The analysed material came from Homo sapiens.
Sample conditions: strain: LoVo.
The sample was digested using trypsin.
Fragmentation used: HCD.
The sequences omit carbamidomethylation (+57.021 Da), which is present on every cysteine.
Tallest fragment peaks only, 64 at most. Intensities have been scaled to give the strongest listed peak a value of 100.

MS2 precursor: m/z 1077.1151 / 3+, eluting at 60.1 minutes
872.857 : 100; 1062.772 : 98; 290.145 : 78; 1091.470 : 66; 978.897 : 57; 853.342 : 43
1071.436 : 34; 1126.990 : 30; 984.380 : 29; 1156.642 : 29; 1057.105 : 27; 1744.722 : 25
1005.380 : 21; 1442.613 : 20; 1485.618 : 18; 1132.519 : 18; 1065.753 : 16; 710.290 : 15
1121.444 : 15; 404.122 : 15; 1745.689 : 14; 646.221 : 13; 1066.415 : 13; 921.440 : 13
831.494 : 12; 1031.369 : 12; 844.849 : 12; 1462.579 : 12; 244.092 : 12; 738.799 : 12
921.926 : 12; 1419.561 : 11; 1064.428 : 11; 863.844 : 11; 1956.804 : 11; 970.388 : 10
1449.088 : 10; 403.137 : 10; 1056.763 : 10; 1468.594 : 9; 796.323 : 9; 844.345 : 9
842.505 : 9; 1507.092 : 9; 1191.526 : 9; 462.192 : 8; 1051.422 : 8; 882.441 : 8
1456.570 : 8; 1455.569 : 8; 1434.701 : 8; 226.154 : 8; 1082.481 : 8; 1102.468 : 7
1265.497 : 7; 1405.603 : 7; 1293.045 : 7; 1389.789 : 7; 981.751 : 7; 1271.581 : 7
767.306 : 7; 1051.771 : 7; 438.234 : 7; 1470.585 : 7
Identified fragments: 226.154 = int. PK, 244.092 = b2, 290.145 = y2, 403.137 = int. CNQ, 404.122 = b3, 438.234 = int. PKPD, 462.192 = y4, 646.221 = b5, 710.290 = y14²⁺, 738.799 = y15²⁺, 767.306 = y16²⁺, 796.323 = y7, 844.345 = y18²⁺, 844.849 = y18²⁺+i, 853.342 = y8, 863.844 = y19-H2O²⁺, 872.857 = y19²⁺, 970.388 = y21-NH3²⁺, 978.897 = y21²⁺, 984.380 = y9, 1031.369 = b8-NH3, 1071.436 = p-NH3³⁺, 1091.470 = y23²⁺, 1121.444 = y10, 1126.990 = y24²⁺, 1265.497 = y12, 1419.561 = y14, 1468.594 = b12-NH3, 1470.585 = b29²⁺, 1485.618 = b12, 1744.722 = y19, 1956.804 = y21
Leading candidate: NECNQCK[Carbamyl]APKPDGPGGGPGGSHMGGNYGDDR
Probability: 95%
Mods: carbamylation on K7
Calculated mass: 3228.3156 Da
Order taken from the database: N1-E2, N4-Q5, C6-K7, P9-K10, P11-D12, P14-G15, P18-G19, G20-S21, G25-Y27, G28-D29, D30-R31